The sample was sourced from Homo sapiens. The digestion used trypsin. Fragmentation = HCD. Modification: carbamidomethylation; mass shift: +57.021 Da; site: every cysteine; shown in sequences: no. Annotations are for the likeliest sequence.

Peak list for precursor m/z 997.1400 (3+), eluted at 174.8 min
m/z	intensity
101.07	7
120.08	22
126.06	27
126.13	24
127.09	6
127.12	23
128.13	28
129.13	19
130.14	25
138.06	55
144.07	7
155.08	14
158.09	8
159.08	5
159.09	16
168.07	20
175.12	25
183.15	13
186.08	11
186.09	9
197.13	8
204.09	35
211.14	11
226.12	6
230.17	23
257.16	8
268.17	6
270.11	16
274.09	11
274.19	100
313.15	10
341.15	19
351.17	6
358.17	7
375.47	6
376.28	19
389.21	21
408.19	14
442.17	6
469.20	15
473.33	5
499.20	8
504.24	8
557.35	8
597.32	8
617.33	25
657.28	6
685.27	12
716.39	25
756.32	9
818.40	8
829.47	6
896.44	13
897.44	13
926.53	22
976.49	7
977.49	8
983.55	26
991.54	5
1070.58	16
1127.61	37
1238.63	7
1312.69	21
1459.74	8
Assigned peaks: 101.07 -> a1, 120.08 -> immonium F, 127.09 -> PG-CO internal, 155.08 -> PG internal, 158.09 -> y1-NH3, 159.08 -> SA internal, 159.09 -> immonium W, 175.12 -> y1, 183.15 -> PI-CO internal, 186.09 -> NA internal, 211.14 -> PI internal, 226.12 -> APG internal, 257.16 -> y2-NH3, 268.17 -> GPI internal, 274.19 -> y2, 313.15 -> SAPG internal, 389.21 -> y3, 442.17 -> b4-NH3, 499.20 -> b5-NH3, 504.24 -> y4, 617.33 -> y5, 685.27 -> b6-NH3, 716.39 -> y6, 756.32 -> b7-NH3, 829.47 -> y7, 926.53 -> y8, 983.55 -> y9, 1070.58 -> y10, 1127.61 -> y11, 1238.63 -> y12-NH3, 1312.69 -> y13
Proposed peptide: QLGCGWAMSAPGNAQFGQGSGPIVLDDVR with an M+1 precursor [more likely than not] / Q(+0.98)LGCGWAMSAPGNAQFGQGSGPIVLDDVR [less likely] / QLGCGWAMSAPGN(+0.98)AQFGQGSGPIVLDDVR [less likely]
Protein match: Scavenger receptor cysteine-rich domain-containing protein DMBT1 (DMBT1, Q9UGM3)
Measured neutral mass: 2988.398 Da (M+1 peak)